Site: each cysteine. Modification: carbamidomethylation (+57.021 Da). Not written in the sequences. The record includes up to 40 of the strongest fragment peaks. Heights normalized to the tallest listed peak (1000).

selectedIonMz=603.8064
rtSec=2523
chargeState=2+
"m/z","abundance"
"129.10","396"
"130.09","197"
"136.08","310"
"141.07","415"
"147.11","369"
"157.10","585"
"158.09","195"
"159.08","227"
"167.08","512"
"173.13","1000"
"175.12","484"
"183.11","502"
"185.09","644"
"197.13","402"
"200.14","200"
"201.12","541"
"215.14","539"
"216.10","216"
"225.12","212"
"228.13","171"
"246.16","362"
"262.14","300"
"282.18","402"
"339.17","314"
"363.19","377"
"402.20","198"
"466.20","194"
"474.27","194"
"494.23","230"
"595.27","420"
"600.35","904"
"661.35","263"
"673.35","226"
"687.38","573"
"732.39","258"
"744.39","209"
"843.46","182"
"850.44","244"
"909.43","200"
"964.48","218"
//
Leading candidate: ELNYSPSAVAR
Conf.: highly likely
Calculated monoisotopic mass: 1205.6041 Da
Matched intensity: 30%
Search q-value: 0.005
Source protein: HTH-type transcriptional repressor PurR (purR, B4EWM9)
Position in protein: 42-52
Neutral mass: 1205.598 Da
What each peak is:
y6	600.35
y7	687.38
a2	215.14
y1	175.12
y2	246.16
b3-H2O	339.17
immonium Y	136.08
y8	850.44
y9	964.48
b2-H2O	225.12
y1-NH3	158.09
Probable second peptide in the scan: PSLSQVTMTDK, charge 2, m/z 603.81; its peaks: y1 147.11, b2 185.09, y2 262.14, y3 363.19, y4 494.23, y5 595.27, y8 909.43

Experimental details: The study covers Candida albicans and Proteus mirabilis HI4320. Sample conditions: strain: HI4320; medium: KBM cell culture medium; treatment: none (unconditioned medium); time: 5 h. Proteins were subjected to digestion with trypsin. Source instrument: Q Exactive HF.